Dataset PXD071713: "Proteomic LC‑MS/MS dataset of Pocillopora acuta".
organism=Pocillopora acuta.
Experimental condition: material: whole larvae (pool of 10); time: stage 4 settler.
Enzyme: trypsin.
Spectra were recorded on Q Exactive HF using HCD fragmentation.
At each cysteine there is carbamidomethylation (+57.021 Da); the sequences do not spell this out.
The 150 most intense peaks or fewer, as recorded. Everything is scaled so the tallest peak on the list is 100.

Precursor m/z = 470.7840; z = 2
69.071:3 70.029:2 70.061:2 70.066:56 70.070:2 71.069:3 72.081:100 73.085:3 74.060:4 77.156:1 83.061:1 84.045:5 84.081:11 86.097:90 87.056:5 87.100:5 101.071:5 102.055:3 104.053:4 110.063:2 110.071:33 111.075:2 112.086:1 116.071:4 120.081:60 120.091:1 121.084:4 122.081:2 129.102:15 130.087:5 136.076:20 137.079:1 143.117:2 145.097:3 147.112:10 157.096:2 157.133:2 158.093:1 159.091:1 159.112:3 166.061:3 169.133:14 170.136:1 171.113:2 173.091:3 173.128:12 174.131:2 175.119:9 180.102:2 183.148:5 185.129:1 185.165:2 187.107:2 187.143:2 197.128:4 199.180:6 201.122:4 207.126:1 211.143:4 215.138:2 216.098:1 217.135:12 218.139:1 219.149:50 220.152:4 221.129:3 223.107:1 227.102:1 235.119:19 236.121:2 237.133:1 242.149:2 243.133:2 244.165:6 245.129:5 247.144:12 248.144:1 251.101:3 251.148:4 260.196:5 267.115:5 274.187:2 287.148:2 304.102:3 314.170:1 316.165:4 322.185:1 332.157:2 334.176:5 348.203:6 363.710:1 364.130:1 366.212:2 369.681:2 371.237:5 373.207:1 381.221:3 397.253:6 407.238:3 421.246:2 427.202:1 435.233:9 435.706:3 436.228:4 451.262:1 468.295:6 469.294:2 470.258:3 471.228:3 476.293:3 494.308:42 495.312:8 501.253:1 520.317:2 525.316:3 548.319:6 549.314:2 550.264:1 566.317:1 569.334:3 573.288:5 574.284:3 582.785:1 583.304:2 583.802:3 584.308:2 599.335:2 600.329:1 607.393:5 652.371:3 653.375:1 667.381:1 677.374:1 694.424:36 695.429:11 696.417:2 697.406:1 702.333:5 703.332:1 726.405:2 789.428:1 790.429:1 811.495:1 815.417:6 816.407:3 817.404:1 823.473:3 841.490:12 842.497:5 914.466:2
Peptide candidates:
#1 VFSLPHLK (prob. 0.99)
PTMs: none; Explained intensity: 69%; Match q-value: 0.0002; Observed mass: 939.553 Da
Peaks accounted for:
m/z 147.112: y1
m/z 260.196: y2
m/z 397.253: y3
m/z 494.308: y4
m/z 607.393: y5
m/z 694.424: y6
m/z 841.490: y7
m/z 421.246: y7 2+
m/z 247.144: b2
m/z 334.176: b3
m/z 129.102: y1-H2O
m/z 130.087: y1-NH3
m/z 823.473: y7-H2O
m/z 316.165: b3-H2O
m/z 219.149: a2
m/z 173.128: internal SL-CO
m/z 183.148: internal LP-CO
m/z 201.122: internal SL
m/z 207.126: internal PH-CO
m/z 211.143: internal LP
m/z 235.119: internal PH
m/z 251.148: internal HL
m/z 348.203: internal LPH
m/z 435.233: internal SLPH
m/z 70.066: P immonium
m/z 72.081: V immonium
m/z 84.081: K-NH3 immonium
m/z 86.097: L/I immonium
m/z 110.071: H immonium
m/z 120.081: F immonium
m/z 71.069: P immonium M+1
m/z 73.085: V immonium M+1
m/z 87.100: L/I immonium M+1
m/z 111.075: H immonium M+1
m/z 121.084: F immonium M+1
m/z 174.131: internal SL-CO M+1
m/z 220.152: a2 M+1
m/z 236.121: internal PH M+1
m/z 495.312: y4 M+1
m/z 695.429: y6 M+1
m/z 842.497: y7 M+1